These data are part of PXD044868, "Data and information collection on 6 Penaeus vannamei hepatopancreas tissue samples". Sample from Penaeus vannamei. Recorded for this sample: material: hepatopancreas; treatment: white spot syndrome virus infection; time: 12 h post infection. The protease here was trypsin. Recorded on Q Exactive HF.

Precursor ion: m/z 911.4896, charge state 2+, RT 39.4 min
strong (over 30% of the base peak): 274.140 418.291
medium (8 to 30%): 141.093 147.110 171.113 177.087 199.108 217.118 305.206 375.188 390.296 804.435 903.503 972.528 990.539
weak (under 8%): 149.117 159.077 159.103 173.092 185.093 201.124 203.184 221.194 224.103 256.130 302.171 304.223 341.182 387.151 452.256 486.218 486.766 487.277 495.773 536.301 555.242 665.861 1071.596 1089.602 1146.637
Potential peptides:
1. [iTRAQ8plex]-LPSSDVSVGTTVTPTG 99%
Mods: an iTRAQ 8-plex tag on the N-terminus
Chemical formula: C71[13C]7H132N19[15N]O29
Monoisotopic mass: 1820.9674 Da
Error: -1.5 ppm
Cleavages seen: 9 of 15
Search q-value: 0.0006
Observed mass: 1820.965 Da
Residues whose order the peaks leave open: P2-D5, T10-V12, T15-G16
Peak annotations: 159.077 is y2-H2O | 171.113 is int TP-CO | 177.087 is y2 | 185.093 is int PS | 199.108 is int TP | 201.124 is int TV | 256.130 is y3-H2O | 274.140 is y3 | 302.171 is int TTV | 375.188 is y4 | 387.151 is int PSSD | 390.296 is a1 | 418.291 is b1 | 486.218 is int PSSDV | 804.435 is b5 | 903.503 is b6 | 972.528 is b7-H2O | 990.539 is b7 | 1071.596 is b8-H2O | 1089.602 is b8 | 1146.637 is b9